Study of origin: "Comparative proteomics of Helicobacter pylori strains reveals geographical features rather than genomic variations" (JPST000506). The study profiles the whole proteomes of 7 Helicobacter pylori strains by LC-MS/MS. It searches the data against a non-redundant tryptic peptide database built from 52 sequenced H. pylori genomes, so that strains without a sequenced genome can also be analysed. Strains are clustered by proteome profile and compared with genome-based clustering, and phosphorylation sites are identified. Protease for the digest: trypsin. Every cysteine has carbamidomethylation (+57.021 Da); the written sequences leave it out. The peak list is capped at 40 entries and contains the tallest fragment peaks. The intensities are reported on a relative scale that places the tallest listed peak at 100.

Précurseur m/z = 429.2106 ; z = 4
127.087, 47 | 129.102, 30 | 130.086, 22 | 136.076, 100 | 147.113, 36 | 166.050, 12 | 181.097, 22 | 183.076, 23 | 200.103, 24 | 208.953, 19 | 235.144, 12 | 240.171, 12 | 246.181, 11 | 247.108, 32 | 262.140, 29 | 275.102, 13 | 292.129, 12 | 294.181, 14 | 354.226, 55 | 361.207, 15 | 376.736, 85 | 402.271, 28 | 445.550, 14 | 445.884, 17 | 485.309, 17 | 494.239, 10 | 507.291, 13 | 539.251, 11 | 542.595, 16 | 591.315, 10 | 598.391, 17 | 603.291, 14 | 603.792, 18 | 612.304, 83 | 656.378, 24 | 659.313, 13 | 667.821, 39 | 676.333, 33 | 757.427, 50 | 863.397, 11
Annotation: 147.113 -> y1+ | 262.140 -> y2+ | 361.207 -> y3+ | 612.304 -> y10++ | 676.333 -> y11++ | 200.103 -> b2+ | 129.102 -> y1-H2O+ | 130.086 -> y1-NH3+ | 603.792 -> y10-NH3++ | 667.821 -> y11-NH3++ | 183.076 -> b2-NH3+ | 292.129 -> internal QY | 136.076 -> immonium Y
Leading candidate: AQYQGYRDENKVN[Deamidated]K
Confidence: 90%
Precursor mass error: +0.9 ppm; Explained intensity: 44%; Backbone bonds with an ion: 6 of 13; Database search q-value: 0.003